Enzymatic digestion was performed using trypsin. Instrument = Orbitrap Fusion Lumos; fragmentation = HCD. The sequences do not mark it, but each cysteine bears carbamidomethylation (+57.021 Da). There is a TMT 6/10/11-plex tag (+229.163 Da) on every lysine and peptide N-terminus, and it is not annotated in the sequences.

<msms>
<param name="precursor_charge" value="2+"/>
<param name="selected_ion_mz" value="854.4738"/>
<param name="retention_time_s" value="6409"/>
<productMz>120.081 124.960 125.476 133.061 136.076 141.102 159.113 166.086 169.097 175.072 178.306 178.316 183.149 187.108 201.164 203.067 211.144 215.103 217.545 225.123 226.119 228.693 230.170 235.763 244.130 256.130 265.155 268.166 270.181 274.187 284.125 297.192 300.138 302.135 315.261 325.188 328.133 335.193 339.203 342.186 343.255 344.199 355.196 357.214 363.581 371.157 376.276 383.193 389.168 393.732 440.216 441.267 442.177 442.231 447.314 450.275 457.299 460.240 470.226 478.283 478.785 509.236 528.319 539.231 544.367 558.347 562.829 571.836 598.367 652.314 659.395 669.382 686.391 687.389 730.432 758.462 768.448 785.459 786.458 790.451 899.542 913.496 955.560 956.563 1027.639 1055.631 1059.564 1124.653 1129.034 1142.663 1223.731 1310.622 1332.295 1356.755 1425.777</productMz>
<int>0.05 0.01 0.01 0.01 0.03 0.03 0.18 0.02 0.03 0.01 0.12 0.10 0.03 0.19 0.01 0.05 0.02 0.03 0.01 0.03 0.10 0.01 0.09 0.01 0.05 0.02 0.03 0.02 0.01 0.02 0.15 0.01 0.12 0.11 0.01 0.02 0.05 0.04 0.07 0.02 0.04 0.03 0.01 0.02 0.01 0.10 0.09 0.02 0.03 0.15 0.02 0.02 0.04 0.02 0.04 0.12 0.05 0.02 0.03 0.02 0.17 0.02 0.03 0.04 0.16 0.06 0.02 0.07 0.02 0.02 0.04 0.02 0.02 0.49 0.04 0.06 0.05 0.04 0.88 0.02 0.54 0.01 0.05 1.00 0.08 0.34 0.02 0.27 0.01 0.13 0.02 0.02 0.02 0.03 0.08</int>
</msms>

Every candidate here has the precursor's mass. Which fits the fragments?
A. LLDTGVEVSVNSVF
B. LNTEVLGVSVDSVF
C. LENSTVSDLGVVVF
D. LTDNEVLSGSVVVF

B fits best. Looking at matched b and y ions, we get 4 for A, 12 for B, 3 for C and 3 for D.

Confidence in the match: very high
Labelled peaks: 120.081 (Imm-F); 159.113 (int VS-CO); 166.086 (y1); 169.097 (int VS-H2O); 175.072 (int DS-CO); 187.108 (int VS); 203.067 (int DS); 215.103 (int VD); 226.119 (int GVS-H2O); 230.170 (intact tag); 244.130 (int GVS); 265.155 (y2); 270.181 (int VLG); 284.125 (int SVD-H2O); 302.135 (int SVD); 315.261 (a1); 343.255 (b1); 357.214 (int LGVS); 389.168 (int SVDS); 457.299 (b2); 558.347 (b3); 659.395 (a4); 669.382 (b4-H2O); 687.389 (b4); 758.462 (a5); 768.448 (b5-H2O); 786.458 (b5); 899.542 (b6); 956.563 (b7); 1027.639 (a8); 1055.631 (b8); 1124.653 (b9-H2O); 1142.663 (b9); 1223.731 (b10-H2O); 1356.755 (b11); 1425.777 (b12-H2O)